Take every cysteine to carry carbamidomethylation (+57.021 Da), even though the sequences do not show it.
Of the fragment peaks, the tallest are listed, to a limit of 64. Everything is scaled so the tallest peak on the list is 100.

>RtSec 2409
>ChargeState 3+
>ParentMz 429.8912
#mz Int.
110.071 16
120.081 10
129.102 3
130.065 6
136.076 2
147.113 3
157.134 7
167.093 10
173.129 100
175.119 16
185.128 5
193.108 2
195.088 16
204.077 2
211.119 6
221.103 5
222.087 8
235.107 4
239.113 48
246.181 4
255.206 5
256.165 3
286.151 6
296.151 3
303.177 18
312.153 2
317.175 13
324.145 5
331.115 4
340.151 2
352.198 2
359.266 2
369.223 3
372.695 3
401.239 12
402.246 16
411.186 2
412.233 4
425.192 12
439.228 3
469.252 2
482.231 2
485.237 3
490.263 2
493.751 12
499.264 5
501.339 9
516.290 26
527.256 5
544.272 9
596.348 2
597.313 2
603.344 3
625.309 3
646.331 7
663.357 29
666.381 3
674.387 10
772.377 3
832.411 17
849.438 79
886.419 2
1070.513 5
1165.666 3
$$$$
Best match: SLTHWFNVQR [99%]
Modifications: none
Formula: C59H86N18O15
Calculated mass: 1286.6520 Da
Mass error: -0.2 ppm
Share of listed intensity explained: 73%
Bond coverage: 8 of 9
Source protein: PRO22 (pro22, A0A8S8ZZ05)
Residues: 998-1007
Identified fragments: [(110.071, "immonium H"), (120.081, "immonium F"), (173.129, "a2"), (175.119, "y1"), (211.119, "int TH-CO"), (221.103, "int TH-H2O"), (239.113, "int TH"), (286.151, "y2-NH3"), (296.151, "int HW-CO"), (303.177, "y2"), (324.145, "int HW"), (352.198, "int LTH"), (402.246, "y3"), (425.192, "int THW"), (439.228, "b4"), (485.237, "y7-NH3^2"), (493.751, "y7^2"), (499.264, "y4-NH3"), (516.290, "y4"), (544.272, "y8^2"), (597.313, "a5"), (625.309, "b5"), (646.331, "y5-NH3"), (663.357, "y5"), (772.377, "b6"), (832.411, "y6-NH3"), (849.438, "y6"), (886.419, "b7"), (1070.513, "y8-NH3")]
Probable co-eluting peptide: ALALDSLR (2+, m/z 429.76): b2 185.128, b3 256.165, y4 490.263, y5 603.344, y6 674.387

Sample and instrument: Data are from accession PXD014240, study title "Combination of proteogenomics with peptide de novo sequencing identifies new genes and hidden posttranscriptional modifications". The sample was taken from Sordaria macrospora. Experimental condition: strain: R19027 (wild type); genotype: wild type; genome: PRJNA391581; material: mycelium; time: 7 days; medium: BMM liquid medium; method: trypsin digestion, pH 8. Enzyme: trypsin.